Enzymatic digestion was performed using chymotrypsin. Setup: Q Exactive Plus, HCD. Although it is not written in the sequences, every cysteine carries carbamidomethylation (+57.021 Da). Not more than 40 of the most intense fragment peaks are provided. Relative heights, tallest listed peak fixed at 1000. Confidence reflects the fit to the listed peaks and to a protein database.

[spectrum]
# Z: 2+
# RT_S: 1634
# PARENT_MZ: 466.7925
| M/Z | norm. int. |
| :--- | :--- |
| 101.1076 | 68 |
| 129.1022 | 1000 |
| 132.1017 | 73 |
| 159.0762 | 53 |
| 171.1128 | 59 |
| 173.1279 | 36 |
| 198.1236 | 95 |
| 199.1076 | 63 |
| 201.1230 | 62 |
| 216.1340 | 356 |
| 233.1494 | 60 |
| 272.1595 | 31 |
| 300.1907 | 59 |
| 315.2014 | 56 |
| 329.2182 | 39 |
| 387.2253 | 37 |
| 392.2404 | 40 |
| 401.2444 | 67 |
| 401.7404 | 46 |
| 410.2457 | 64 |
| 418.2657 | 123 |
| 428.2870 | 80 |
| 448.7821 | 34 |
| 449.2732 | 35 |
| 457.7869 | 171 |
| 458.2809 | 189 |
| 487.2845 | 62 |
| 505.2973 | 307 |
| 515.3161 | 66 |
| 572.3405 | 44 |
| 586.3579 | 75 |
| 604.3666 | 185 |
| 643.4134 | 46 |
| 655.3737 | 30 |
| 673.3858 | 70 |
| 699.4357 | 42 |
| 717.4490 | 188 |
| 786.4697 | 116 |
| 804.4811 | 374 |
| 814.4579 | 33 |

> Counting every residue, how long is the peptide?
It contains 9 residues.

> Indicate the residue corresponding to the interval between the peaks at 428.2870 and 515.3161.
Subtraction gives 87.0291, which matches the residue mass of serine (S) (87.0320).

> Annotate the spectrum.
y1: 132.1017
y2: 233.1494
y4: 418.2657
y5: 505.2973
y6: 604.3666
y7: 717.4490
y8: 804.4811
b2: 216.1340
b3: 329.2182
b4: 428.2870
b5: 515.3161
b6: 643.4134
b8 2+: 401.2444
y3-H2O: 272.1595
y4-NH3 2+: 201.1230
y5-H2O: 487.2845
y6-H2O: 586.3579
y7-H2O: 699.4357
y8-H2O: 786.4697
b2-H2O: 198.1236
b2-NH3: 199.1076
b8-H2O 2+: 392.2404
a1: 101.1076
parent-H2O 2+: 457.7869
parent-NH3 2+: 458.2809
int GT: 159.0762
int SLV: 300.1907
int VSK: 315.2014
int SLVS: 387.2253

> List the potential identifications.
KSLVSKGTL
Est. probability: 99%
Alternative assignments: nothing close

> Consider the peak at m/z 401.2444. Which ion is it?
Identity of m/z 401.2444: b8 2+ - the first 8 residues (KSLVSKGT), charge 2+.

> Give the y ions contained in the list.
y1, y2, y4, y5, y6, y7 and y8.

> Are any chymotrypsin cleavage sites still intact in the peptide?
Missed after L3; count 1.

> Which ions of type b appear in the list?
b2, b3, b4, b5, b6 and b8.